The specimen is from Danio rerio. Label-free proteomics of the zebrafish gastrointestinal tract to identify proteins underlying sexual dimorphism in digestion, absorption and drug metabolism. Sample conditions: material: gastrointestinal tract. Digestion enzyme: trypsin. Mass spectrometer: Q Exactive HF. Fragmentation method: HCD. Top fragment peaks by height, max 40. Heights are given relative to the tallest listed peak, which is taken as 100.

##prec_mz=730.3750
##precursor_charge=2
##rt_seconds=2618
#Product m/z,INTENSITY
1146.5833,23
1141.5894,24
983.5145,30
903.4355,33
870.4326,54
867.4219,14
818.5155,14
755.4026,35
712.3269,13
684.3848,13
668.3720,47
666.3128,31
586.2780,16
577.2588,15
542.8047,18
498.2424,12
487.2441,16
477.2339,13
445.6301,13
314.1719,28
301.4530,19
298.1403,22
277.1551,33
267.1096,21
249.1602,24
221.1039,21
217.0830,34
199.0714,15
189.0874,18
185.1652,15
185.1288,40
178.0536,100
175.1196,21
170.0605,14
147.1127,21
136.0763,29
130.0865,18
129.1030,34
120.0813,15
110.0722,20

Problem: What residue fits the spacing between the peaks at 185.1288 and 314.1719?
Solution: The spacing comes out at 129.0431. That corresponds to glutamate (E), residue mass 129.0426.

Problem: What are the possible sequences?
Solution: LAEYLDSPEPAVR (prob. 99%)

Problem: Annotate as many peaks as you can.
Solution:
y1	175.1196
y6	668.3720
y7	755.4026
y8	870.4326
y9	983.5145
y10	1146.5833
b2	185.1288
b3	314.1719
b4	477.2339
int. EPA	298.1403
imm(Y)	136.0763

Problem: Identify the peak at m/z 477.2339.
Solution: Ion: b4. m/z: 477.2339. Corresponds to the first 4 residues (LAEY), charge 1+.

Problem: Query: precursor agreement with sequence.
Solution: The theoretical value, m/z 730.3750, yields a relative error of 0.0 ppm.

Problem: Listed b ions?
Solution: b2, b3 and b4.

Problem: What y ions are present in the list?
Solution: y1, y6, y7, y8, y9 and y10.